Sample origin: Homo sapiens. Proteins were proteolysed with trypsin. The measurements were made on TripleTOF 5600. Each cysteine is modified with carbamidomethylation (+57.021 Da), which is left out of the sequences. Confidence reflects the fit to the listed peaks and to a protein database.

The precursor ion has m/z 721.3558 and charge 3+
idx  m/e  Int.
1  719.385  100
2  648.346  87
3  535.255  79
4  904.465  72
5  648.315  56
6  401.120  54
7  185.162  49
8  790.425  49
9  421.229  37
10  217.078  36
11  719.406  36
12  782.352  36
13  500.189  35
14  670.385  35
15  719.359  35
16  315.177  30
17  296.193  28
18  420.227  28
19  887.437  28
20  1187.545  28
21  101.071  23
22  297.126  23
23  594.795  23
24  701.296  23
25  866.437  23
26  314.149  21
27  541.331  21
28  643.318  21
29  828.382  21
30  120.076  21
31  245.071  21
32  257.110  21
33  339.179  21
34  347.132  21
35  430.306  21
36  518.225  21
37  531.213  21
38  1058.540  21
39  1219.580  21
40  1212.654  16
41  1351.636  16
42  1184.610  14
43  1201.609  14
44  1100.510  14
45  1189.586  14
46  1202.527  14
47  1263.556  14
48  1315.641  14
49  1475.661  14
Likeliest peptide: VISLQECLDEANAALDSASR, 90%
Mods: only the fixed ones
Elemental formula: C88H148N26O35S
Monoisotopic mass: 2161.0321 Da
Precursor mass error: +6.2 ppm
Protein's organism: Homo sapiens
Observed mass: 2161.046 Da
Stretches of unproven order: V1-Q5, C7-L8, S17-R20
Interpreted peaks:
  101.071 imm(Q)
  185.162 a2
  315.177 y3-H2O
  420.227 y4
  518.225 y5-NH3
  535.255 y5
  541.331 b5
  648.346 y6
  670.385 b6
  719.359 y7
  790.425 y8
  887.437 y9-NH3
  904.465 y9
  1058.540 b9
  1187.545 b10
  1202.527 y12-NH3
  1219.580 y12
  1315.641 y13-NH3
  1475.661 y14-NH3